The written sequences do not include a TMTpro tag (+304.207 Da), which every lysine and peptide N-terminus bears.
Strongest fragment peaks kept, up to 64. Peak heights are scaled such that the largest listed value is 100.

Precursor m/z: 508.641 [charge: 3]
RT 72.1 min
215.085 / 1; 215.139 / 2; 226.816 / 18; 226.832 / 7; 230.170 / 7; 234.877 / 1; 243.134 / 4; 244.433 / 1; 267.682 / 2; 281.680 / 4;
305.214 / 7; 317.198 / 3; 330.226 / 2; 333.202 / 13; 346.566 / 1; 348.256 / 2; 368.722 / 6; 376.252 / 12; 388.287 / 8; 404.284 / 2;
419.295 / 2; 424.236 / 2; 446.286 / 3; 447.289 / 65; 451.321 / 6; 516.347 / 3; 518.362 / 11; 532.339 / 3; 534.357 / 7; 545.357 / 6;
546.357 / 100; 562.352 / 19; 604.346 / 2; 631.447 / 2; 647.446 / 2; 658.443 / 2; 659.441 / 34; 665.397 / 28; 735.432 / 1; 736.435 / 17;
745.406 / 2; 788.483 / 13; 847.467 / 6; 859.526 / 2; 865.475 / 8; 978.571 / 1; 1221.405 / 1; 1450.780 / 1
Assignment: AAVIEAMT(-h2o)K - highly likely
Chemical formula: C56[13C]14H120N12[15N]4O18S; Calculated mass: 1522.9038 Da; Intensity explained: 78%; Bond coverage: 8 of 8; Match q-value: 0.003
Marked peaks: 451.321 [y1]; 534.357 [y2]; 267.682 [y2++]; 665.397 [y3]; 333.202 [y3++]; 736.435 [y4]; 368.722 [y4++]; 865.475 [y5]; 376.252 [b1]; 447.289 [b2]; 546.357 [b3]; 659.441 [b4]; 788.483 [b5]; 859.526 [b6]; 516.347 [y2-H2O]; 847.467 [y5-H2O]; 424.236 [y5-H2O++]; 348.256 [a1]; 419.295 [a2]; 518.362 [a3]; 631.447 [a4]; 215.085 [internal MT(-h2o)]; 215.139 [internal IE-CO]; 243.134 [internal IE]; 305.214 [intact tag]

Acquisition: Proteolysis: trypsin. Mass spectrometer used: Orbitrap Fusion Lumos.